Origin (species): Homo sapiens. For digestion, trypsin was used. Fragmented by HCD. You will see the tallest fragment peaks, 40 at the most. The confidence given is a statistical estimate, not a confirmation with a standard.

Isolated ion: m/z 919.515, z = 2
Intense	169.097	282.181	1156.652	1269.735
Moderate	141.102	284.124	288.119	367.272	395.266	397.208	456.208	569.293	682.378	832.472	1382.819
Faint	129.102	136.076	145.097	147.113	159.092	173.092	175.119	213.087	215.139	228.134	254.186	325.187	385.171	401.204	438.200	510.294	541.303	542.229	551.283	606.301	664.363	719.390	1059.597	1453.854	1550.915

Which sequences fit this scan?
TADPAILPNILIC(cam)LASR [0.99]

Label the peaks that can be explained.
141.102 is int PA-CO | 145.097 is a2 | 169.097 is int PA | 173.092 is b2 | 175.119 is y1 | 213.087 is int DP | 228.134 is int NI | 282.181 is int PAI | 284.124 is int ADP | 288.119 is b3 | 325.187 is int LPN | 385.171 is b4 | 395.266 is int PAIL | 397.208 is int DPAI | 438.200 is b5-H2O | 456.208 is b5 | 551.283 is b6-H2O | 569.293 is b6 | 606.301 is y5 | 664.363 is b7-H2O | 682.378 is b7 | 719.390 is y6 | 832.472 is y7 | 1059.597 is y9 | 1156.652 is y10 | 1269.735 is y11 | 1382.819 is y12 | 1453.854 is y13 | 1550.915 is y14

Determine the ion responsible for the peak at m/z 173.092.
The signal at m/z 173.092 is annotated b2: the first 2 residues (TA), charge 1+.

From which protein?
Schlafen family member 13 (SLFN13, Q68D06), residues 872 to 888.